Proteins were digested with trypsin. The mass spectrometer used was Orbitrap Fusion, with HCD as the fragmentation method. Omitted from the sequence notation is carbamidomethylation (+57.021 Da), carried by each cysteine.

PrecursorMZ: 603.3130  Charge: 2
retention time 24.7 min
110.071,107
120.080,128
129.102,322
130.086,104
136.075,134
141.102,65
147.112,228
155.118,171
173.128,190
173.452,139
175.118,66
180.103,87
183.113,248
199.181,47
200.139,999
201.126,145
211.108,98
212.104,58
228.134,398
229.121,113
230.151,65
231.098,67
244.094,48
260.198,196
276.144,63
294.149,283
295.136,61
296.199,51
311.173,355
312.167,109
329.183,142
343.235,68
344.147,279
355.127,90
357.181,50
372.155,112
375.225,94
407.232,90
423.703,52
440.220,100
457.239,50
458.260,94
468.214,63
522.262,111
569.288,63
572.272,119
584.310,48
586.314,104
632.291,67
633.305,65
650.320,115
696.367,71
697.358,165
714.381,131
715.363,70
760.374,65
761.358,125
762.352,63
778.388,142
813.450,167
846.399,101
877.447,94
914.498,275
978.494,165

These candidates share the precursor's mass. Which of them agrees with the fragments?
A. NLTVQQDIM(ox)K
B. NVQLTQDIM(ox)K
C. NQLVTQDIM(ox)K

A, that is, NLTVQQDIM(ox)K. Count of matched b and y ions: 10 for A, 5 for B and 5 for C.

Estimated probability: 99%
Marked peaks:
- 129.102: y1-H2O
- 130.086: y1-NH3
- 147.112: y1
- 173.128: int. TV-CO
- 183.113: int. TV-H2O
- 200.139: a2
- 201.126: int. TV
- 211.108: b2-NH3
- 228.134: b2
- 229.121: int. DI
- 230.151: y2-CH4SO
- 244.094: int. QD
- 294.149: y2
- 311.173: b3-H2O
- 329.183: b3
- 343.235: y3-CH4SO
- 357.181: int. QDI
- 372.155: int. QQD
- 407.232: y3
- 457.239: int. TVQQ
- 458.260: y4-CH4SO
- 522.262: y4
- 650.320: y5
- 714.381: y6-CH4SO
- 760.374: y6-H2O
- 761.358: y6-NH3
- 778.388: y6
- 813.450: y7-CH4SO
- 877.447: y7
- 914.498: y8-CH4SO
- 978.494: y8